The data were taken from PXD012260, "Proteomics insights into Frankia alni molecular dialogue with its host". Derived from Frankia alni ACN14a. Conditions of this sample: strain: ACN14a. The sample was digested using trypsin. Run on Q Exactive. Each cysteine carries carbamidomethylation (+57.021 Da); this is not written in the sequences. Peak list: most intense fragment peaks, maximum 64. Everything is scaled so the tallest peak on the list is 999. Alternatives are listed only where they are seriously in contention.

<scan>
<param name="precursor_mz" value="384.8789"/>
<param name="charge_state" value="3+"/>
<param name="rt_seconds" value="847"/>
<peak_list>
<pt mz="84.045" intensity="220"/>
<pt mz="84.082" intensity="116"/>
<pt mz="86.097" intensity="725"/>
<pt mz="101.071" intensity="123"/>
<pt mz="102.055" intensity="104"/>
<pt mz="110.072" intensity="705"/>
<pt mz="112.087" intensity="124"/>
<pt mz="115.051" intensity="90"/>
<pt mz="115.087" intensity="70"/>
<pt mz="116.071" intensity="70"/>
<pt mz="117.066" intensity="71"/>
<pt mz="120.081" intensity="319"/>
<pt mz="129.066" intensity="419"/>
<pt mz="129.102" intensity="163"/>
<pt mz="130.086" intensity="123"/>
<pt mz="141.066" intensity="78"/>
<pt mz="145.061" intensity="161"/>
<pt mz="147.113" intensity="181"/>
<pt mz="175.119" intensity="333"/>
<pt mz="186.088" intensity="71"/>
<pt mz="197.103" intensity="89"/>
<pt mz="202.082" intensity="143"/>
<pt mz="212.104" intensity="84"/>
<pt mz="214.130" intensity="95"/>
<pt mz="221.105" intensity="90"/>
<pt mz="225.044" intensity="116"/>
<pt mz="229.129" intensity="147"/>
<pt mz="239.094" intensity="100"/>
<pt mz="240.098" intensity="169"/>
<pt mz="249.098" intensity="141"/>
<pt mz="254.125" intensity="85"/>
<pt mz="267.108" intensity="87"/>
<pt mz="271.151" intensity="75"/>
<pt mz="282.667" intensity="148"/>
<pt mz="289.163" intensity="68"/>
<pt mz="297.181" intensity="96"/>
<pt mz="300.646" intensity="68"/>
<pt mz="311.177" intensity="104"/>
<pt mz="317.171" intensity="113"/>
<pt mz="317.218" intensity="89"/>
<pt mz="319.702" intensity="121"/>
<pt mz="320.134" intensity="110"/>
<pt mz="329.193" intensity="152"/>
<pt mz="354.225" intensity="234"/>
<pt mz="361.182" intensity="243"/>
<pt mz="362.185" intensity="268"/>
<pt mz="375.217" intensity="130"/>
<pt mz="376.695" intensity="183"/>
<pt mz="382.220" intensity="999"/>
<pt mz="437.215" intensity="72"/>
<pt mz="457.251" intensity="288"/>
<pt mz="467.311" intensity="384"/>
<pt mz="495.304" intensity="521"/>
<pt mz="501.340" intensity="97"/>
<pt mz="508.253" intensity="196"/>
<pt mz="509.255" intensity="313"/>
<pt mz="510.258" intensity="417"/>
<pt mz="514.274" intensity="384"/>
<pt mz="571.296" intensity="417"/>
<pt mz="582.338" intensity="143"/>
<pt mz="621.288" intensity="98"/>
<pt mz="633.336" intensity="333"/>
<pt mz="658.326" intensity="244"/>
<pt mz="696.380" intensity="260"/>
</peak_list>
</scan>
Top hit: RGPALSGGAGGRP
Est. probability: 99%
Competing matches: -
Molecular formula: C47H81N19O15 | Precursor error: -0.9 ppm | Explained intensity: 44% | Bonds covered: 8 of 12 | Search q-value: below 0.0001 | Source protein: Methyltransferase type 11 domain-containing protein (FRAAL6791, Q0RAX6) | Residues: 217-229 | Taxon: Frankia alni
Fragment assignments: [(382.220, "b4"), (86.097, "immonium L/I"), (495.304, "b5"), (571.296, "y7"), (514.274, "y6"), (467.311, "a5"), (457.251, "y5"), (696.380, "b8"), (658.326, "y8"), (354.225, "a4"), (329.193, "y3"), (282.667, "b6-H2O^2+"), (229.129, "y5^2+"), (202.082, "internal SGG"), (582.338, "b6"), (112.087, "immonium R-NH3"), (214.130, "b2"), (197.103, "b2-NH3"), (271.151, "internal GGR"), (186.088, "internal GGA"), (116.071, "y1")]